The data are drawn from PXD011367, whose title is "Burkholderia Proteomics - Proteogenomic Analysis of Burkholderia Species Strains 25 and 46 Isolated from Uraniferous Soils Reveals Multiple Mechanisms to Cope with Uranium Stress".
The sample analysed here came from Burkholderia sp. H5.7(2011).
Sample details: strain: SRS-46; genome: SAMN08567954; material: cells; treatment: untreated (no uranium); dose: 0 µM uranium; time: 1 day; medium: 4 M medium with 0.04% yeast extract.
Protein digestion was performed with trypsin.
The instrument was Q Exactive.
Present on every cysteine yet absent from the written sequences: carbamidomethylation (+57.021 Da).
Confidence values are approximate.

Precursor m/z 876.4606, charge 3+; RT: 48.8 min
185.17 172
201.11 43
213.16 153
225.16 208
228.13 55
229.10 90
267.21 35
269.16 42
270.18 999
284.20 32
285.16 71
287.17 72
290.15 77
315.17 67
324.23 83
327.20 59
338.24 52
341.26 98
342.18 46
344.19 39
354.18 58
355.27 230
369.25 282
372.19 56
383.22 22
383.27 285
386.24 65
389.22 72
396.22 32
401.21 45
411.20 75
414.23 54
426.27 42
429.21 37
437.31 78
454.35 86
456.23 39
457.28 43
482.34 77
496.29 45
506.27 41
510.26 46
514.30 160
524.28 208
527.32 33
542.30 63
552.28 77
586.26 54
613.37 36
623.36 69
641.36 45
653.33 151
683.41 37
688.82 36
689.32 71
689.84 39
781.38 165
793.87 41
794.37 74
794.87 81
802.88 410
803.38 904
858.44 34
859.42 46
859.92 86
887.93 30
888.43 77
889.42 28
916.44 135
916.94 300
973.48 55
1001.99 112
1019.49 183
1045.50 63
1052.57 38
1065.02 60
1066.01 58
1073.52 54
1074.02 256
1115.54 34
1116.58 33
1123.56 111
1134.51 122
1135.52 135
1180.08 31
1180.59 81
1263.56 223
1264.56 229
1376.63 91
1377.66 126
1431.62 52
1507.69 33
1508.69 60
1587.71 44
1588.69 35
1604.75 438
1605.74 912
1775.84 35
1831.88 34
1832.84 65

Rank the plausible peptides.
IGVLVGSGIGGLPMIEDTHQTYVDR [confident]

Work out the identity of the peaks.
270.18 [b_3]; 1604.75 [y_13]; 802.88 [y_13^2]; 383.27 [b_4]; 369.25 [internal GVLV]; 355.27 [a_4]; 1264.56 [y_10 iso1]; 1263.56 [y_10]; 1019.49 [y_8]; 781.38 [y_6]; 653.33 [y_5]; 916.44 [y_16^2]; 1135.52 [y_9 iso1]; 1134.51 [y_9]; 1376.63 [y_11]; 859.92 [y_14^2 iso1]; 794.87 [y_13-NH3^2 iso1]; 290.15 [y_2]; 552.28 [y_4]; 482.34 [b_5]; 794.37 [y_13-NH3^2]; 389.22 [y_3]; 285.16 [internal GIGG]; 315.17 [internal GSGI]; 1065.02 [y_20-NH3^2]; 372.19 [y_3-NH3]; 228.13 [internal GIG]; 586.26 [internal PMIED]; 1073.52 [y_20^2]; 342.18 [internal LPM]; 859.42 [y_14^2]; 1587.71 [y_13-NH3]; 793.87 [y_13-H2O^2]; 683.41 [b_8]; 688.82 [y_11^2]; 1831.88 [y_16]; 1507.69 [y_12]; 887.93 [y_15^2]